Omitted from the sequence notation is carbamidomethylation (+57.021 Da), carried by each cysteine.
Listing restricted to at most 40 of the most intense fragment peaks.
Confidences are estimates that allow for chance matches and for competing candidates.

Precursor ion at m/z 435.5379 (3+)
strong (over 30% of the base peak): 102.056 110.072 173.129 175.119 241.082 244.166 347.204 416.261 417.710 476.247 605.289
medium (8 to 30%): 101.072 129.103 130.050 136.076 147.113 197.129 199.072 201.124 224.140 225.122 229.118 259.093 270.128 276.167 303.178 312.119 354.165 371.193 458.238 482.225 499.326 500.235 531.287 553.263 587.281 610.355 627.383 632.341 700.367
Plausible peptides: {"QLEEAEEEATR": "99%"}
Formula: C52H85N15O24
Mass error: +2.1 ppm
Cleavages seen: 7 of 10
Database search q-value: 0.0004
Organism: Mus musculus
Measured neutral mass: 1303.592 Da
Order not shown by the fragments: Q1-E3, A5-E6
Assignments: 101.072 (a1); 102.056 (immonium E); 175.119 (y1); 224.140 (b2-H2O); 225.122 (b2-NH3); 276.167 (y2); 347.204 (y3); 354.165 (b3-NH3); 371.193 (b3); 458.238 (y4-H2O); 476.247 (y4); 482.225 (b4-H2O); 500.235 (b4); 553.263 (b5-H2O); 587.281 (y5-H2O); 605.289 (y5)

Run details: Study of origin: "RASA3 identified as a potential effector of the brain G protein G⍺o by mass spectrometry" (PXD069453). The sample originates from Mus musculus. Recorded for this sample: material: whole brain lysate immunoprecipitate; treatment: anti-Gαo IP, GDP; dose: 100 µM nucleotide; extract: gel plug in-gel tryptic digest. Proteolysis was carried out with trypsin. Data acquired on Q Exactive Plus.